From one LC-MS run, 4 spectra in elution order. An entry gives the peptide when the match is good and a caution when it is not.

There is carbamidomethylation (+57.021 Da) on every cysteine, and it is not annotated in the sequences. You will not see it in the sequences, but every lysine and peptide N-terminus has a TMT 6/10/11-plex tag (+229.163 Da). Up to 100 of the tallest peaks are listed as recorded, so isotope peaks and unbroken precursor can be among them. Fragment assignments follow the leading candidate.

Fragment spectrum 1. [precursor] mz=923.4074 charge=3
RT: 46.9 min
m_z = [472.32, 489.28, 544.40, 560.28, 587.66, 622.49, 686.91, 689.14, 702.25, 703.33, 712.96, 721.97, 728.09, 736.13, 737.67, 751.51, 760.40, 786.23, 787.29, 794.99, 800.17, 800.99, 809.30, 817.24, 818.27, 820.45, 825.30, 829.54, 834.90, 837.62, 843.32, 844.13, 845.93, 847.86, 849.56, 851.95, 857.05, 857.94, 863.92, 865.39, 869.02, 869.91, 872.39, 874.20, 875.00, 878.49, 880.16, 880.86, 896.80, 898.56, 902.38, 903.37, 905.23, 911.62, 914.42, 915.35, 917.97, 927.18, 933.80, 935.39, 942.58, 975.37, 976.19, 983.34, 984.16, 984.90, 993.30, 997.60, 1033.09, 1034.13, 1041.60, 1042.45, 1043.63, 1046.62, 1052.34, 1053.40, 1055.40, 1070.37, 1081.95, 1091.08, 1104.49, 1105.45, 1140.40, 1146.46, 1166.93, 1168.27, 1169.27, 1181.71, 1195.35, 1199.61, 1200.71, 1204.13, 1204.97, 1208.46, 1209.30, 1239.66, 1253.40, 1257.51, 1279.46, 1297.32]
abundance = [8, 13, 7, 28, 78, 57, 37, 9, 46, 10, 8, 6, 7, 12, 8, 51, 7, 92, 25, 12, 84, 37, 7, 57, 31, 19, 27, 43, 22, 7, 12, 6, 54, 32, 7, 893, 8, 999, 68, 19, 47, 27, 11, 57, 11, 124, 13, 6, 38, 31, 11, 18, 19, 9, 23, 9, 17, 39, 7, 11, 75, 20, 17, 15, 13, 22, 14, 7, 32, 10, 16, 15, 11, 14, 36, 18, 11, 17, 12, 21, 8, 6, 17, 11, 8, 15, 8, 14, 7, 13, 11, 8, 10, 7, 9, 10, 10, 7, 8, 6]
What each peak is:
b11-H3PO4++	878.49
y8	786.23
b9++	800.17
b12-H3PO4++	942.58
b7-H3PO4++	622.49
b5	817.24
b9-H3PO4++	751.51
b4	702.25
b8-H3PO4++	686.91
b5 13C	818.27
y6	560.28
y8 13C	787.29
y9	914.42
b4 13C	703.33
y9 13C	915.35
Candidate: LEDDDKS[Phospho]EESS[Phospho]QPEAGAVSR isolated at M+1 - 0.70; alternatively LEDDDKS[Phospho]EES[Phospho]SQPEAGAVSR isolated at M+1 - 0.30
The doubt is over which residue is modified.

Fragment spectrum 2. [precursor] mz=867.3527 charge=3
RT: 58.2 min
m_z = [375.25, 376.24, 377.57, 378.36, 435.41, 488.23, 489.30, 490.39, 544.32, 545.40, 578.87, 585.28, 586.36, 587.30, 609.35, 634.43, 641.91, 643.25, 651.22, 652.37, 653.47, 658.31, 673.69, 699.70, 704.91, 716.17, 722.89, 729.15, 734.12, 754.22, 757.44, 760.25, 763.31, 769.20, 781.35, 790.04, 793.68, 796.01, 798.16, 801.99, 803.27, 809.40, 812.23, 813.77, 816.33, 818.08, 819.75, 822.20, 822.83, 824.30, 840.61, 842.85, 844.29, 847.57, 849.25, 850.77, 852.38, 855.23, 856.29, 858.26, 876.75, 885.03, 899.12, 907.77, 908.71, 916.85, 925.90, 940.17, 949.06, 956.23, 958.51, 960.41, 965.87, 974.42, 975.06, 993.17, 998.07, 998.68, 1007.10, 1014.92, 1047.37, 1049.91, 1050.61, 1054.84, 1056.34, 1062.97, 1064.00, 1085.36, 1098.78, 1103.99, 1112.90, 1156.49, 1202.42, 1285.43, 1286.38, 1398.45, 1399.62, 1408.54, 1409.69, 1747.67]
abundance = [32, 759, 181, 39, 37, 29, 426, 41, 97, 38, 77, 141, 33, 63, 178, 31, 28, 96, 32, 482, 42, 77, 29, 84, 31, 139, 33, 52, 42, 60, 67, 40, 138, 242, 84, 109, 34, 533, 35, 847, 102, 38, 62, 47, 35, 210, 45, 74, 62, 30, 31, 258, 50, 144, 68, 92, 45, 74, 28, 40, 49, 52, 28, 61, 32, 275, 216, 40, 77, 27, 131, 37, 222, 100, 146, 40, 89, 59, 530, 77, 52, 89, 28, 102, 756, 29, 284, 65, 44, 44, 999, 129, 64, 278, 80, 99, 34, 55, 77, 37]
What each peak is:
b16++	1112.90
y1	376.24
b15++	1056.34
y14++ or b15-H3PO4++	1007.10
y3	652.37
y2	489.30
b16-H3PO4++	1064.00
b9	1285.43
b14-H2O++	965.87
b14-H3PO4++	925.90
b12-H3PO4++	818.08
y8-H3PO4++	609.35
b14++	975.06
b4	716.17
y14-H3PO4++	958.51
b8	1156.49
b5	803.27
b10	1398.45
b9++	643.25
y12-H3PO4++	850.77
y4	781.35
b10++	699.70
b9 13C	1286.38
y8++	658.31
b8++	578.87
b7	1085.36
y7	1202.42
b3	587.30
y3 13C	653.47
y2 13C	490.39
b10 13C	1399.62
y9++	722.89
y9-H3PO4++	673.69
Candidate: DNQESS[Phospho]DAELS[Phospho]S[Phospho]SEYIK - 0.35; alternatively DNQESS[Phospho]DAELS[Phospho]SS[Phospho]EYIK - 0.35; alternatively DNQES[Phospho]SDAELS[Phospho]S[Phospho]SEYIK - 0.15; alternatively DNQES[Phospho]SDAELS[Phospho]SS[Phospho]EYIK - 0.10
The doubt is over which residue is modified.

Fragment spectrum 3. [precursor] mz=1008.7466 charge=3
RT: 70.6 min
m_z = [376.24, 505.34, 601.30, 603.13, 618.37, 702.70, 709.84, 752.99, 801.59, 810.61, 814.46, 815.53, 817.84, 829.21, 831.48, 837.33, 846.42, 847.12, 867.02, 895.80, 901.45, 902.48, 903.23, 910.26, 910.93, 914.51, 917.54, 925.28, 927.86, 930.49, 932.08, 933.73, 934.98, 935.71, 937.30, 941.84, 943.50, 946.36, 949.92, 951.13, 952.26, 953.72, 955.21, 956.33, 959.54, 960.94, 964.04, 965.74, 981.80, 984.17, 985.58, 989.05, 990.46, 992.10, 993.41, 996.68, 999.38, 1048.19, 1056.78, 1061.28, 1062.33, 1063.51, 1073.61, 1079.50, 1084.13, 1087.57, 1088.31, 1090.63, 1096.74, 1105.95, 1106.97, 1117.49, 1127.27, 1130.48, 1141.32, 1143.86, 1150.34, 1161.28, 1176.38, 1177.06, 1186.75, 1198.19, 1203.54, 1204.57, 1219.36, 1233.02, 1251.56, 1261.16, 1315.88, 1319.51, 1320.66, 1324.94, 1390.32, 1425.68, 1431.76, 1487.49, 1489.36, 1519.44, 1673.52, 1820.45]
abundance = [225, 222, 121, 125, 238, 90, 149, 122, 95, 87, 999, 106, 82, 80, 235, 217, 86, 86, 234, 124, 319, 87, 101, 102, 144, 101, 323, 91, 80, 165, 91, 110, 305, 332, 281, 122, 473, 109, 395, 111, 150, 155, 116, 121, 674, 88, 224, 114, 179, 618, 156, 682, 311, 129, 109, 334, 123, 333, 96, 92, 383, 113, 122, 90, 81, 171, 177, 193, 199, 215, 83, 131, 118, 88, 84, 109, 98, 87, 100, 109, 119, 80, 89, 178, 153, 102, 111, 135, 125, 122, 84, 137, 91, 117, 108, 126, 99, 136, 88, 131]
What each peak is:
y5	814.46
b16++	1062.33
y6	901.45
y3	618.37
y1	376.24
y2	505.34
b12-H2O++	837.33
b17++	1105.95
y9	1204.57
y7-NH3	985.58
b13++	910.93
b21++	1324.94
b10	1519.44
y8	1117.49
b13	1820.45
y3-NH3	601.30
b20-H2O++	1251.56
y5 13C	815.53
b17-H3PO4++	1056.78
b9	1390.32
b12-H2O	1673.52
y18++	1130.48
y6 13C	902.48
b12++	846.42
y13++	817.84
Candidate: SS[Phospho]S[Phospho]NDS[Phospho]VDEETAESDTSPVLEK - 0.50; alternatively S[Phospho]S[Phospho]SNDS[Phospho]VDEETAESDTSPVLEK - 0.15; alternatively S[Phospho]SS[Phospho]NDS[Phospho]VDEETAESDTSPVLEK - 0.15; alternatively S[Phospho]S[Phospho]S[Phospho]NDSVDEETAESDTSPVLEK - 0.10
The doubt is over which residue is modified.

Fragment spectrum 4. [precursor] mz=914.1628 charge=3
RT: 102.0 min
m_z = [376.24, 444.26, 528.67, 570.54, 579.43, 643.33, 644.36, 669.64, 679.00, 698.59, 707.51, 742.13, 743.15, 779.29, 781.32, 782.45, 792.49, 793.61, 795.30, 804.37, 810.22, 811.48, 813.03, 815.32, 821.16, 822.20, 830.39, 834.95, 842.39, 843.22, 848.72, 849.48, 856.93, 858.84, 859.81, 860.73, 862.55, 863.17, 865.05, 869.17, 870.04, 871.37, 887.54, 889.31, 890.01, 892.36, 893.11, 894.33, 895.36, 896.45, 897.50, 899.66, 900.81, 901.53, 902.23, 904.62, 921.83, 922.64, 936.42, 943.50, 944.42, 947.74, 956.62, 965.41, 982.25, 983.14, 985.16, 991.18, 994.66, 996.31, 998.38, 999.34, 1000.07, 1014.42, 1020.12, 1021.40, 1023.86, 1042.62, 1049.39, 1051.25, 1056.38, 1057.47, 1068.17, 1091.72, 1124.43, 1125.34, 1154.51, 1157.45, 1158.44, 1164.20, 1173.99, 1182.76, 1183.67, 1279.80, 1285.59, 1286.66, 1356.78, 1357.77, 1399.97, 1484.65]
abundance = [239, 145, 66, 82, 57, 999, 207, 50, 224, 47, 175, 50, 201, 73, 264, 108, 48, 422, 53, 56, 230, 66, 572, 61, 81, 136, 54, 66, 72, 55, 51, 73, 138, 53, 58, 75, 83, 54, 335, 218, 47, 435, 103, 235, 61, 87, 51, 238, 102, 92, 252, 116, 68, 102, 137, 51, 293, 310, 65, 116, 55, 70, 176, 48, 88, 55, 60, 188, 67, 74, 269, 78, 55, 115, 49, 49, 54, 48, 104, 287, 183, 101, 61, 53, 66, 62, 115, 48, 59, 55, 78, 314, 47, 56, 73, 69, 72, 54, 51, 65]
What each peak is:
y4	643.33
b15-H2O++	813.03
b16++	871.37
b14++	793.61
b22++	1182.76
b17++	921.83
y20-H3PO4++	1051.25
y7	998.38
y6	897.50
y1	376.24
y5	810.22
b11++ or y13-H3PO4++	679.00
y4 13C	644.36
b13++ or y14-H3PO4++	743.15
y18++	991.18
b8 or y9-H3PO4	1056.38
b18-H2O++	956.62
b12++	707.51
b2	444.26
b15++	822.20
b7	943.50
y9	1154.51
b19++	1049.39
b16-H2O++	862.55
y7 13C	999.34
y15++	842.39
b19-H3PO4++	1000.07
b7 13C	944.42
b6	830.39
b18++	965.41
Candidate: TIPMSAIITQAGATGVTSS[Phospho]PGIK isolated at M+1 - 0.95
Explained intensity: 53%

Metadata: The sample was prepared from Homo sapiens. Recorded for this sample: strain: HEK293T; material: cells; extract: phosphopeptide enrichment (Fe-NTA); fraction: 1. The proteins underwent trypsin digestion. Note that the data were acquired on Orbitrap Fusion Lumos with CID fragmentation. Fragment m/z values are accurate only to about 0.5.